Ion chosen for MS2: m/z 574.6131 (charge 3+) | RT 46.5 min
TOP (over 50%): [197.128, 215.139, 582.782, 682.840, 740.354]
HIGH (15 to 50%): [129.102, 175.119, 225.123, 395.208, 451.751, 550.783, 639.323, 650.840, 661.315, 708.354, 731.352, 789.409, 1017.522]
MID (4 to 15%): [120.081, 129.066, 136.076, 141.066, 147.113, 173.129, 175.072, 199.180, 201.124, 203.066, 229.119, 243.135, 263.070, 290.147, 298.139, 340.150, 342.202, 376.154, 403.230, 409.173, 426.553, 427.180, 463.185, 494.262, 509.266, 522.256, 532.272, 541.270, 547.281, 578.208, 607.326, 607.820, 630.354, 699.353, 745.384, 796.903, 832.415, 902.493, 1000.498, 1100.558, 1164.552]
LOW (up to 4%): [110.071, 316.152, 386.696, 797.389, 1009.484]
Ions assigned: 173.129 int(SL-CO), 175.072 int(DS-CO), 175.119 y_1, 201.124 int(SL), 203.066 int(DS), 215.139 a_2, 225.123 b_2-H2O, 229.119 int(LD), 243.135 b_2, 263.070 int(M[+15.9949]D), 290.147 y_2, 298.139 int(LDS-H2O), 316.152 int(LDS), 340.150 b_3-H2O, 376.154 int(LM[+15.9949]D), 386.696 y_6-NH3 2+, 395.208 y_6 2+, 403.230 y_3, 427.180 b_4-H2O, 451.751 y_7 2+, 463.185 int(DSLM[+15.9949]), 509.266 y_8 2+, 522.256 b_9-H2O 2+, 532.272 y_4, 550.783 y_9-CH4SO 2+, 582.782 y_9 2+, 607.326 y_10-CH4SO 2+, 639.323 y_10 2+, 650.840 y_11-CH4SO 2+, 661.315 y_5, 682.840 y_11 2+, 708.354 y_12-CH4SO 2+, 731.352 y_12-H2O 2+, 740.354 y_12 2+, 789.409 y_6, 796.903 y_13 2+, 902.493 y_7, 1000.498 y_8-NH3, 1017.522 y_8, 1100.558 y_9-CH4SO, 1164.552 y_9
Ranked matches:
* ELDSLM[+15.9949]DIKEELDR (prob. 99%)
PTMs: oxidation on M6
Elemental formula: C71H120N18O29S
Theoretical neutral mass: 1720.8189 Da
Precursor mass error: -0.8 ppm
Explained intensity: 77%
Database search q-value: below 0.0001
Neutral mass: 1720.817 Da
Order not fixed by the main ion series: none

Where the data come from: Species: Scophthalmus maximus. Experimental condition: material: liver lipid droplets; time: 48 hours post-injection; treatment: PBS injection (control). The peptides come from proteins digested with trypsin. Instrument: Q Exactive HF; fragmentation: HCD.